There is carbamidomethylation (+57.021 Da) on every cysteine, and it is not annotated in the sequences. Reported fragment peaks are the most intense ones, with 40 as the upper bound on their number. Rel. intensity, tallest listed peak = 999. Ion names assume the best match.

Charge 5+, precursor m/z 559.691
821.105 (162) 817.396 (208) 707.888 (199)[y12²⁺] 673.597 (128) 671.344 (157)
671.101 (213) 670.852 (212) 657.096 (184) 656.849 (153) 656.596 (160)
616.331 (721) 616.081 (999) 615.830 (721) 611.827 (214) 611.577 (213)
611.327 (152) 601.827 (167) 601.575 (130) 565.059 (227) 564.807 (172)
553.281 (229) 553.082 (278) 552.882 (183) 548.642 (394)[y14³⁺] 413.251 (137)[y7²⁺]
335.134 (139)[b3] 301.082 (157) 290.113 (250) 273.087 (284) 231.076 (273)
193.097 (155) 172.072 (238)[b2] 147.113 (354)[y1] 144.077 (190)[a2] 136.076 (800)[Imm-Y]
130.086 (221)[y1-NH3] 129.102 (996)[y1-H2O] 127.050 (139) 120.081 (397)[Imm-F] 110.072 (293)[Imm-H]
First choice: NGYGFINRNDTKEDVFVHQTAIKK
Posterior probability: 0.90
Modified residues: none | Calculated monoisotopic mass: 2793.4198 Da | Cleavages seen: 6 of 23 | Measured neutral mass: 2793.419 Da | Residues whose order the peaks leave open: N1-G2, G4-D10, T11-K12, E13-V17, H18-K23

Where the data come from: The sample was prepared from Homo sapiens. Recorded for this sample: strain: HEK293T; medium: DMEM with 10% fetal calf serum and 2 mM glutamine; method: Q Exactive, HCD, label-free. Proteins were proteolysed with trypsin. Fragmented using HCD.